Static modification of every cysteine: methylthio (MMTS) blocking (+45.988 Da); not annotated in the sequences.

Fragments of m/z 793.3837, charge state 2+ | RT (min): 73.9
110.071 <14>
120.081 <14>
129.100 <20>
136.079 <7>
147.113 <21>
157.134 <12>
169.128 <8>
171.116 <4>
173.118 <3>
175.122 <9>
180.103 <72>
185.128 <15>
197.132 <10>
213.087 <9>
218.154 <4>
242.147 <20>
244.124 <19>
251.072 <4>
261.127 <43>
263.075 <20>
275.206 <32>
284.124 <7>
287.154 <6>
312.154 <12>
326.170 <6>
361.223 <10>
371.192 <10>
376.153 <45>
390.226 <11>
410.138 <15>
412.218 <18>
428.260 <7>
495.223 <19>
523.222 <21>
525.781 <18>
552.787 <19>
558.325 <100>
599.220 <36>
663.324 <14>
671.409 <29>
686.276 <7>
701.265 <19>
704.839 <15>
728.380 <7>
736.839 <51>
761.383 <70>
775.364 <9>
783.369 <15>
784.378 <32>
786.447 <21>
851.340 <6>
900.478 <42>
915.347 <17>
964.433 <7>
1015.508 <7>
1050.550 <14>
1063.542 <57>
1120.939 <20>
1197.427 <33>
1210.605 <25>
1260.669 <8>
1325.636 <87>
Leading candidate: IM[Oxidation]DFYNDLPADKK
Certainty: secure
PTMs: oxidation on M2 | Monoisotopic mass: 1584.7494 Da | Precursor mass error: +2.2 ppm | Explained intensity: 62% | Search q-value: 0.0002 | Organism: Heligmosomoides polygyrus | Measured neutral mass: 1584.753 Da
Ion assignments:
  120.081 F immonium
  136.079 Y immonium
  147.113 y1
  261.127 b2
  275.206 y2
  284.124 PAD internal
  312.154 b3-CH4SO
  326.170 DLP internal
  376.153 b3
  410.138 M[Oxidation]DF internal
  412.218 PADK internal
  495.223 a4
  523.222 b4
  558.325 y5
  663.324 y11²⁺
  671.409 y6
  686.276 b5
  704.839 y12-CH4SO²⁺
  736.839 y12²⁺
  761.383 precursor-CH4SO²⁺
  784.378 precursor-H2O²⁺
  786.447 y7
  900.478 y8
  915.347 b7
  1063.542 y9
  1210.605 y10
  1325.636 y11

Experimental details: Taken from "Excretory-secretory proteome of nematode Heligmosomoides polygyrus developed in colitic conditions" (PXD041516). Species of origin: Heligmosomoides polygyrus bakeri. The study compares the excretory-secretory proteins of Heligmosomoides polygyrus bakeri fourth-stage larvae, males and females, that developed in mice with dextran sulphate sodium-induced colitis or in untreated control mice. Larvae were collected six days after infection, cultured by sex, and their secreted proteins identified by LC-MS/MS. Sample conditions: material: excretory-secretory products; time: L4 stage (6 days post infection). The proteins underwent trypsin digestion. Instrument: LTQ Orbitrap Elite.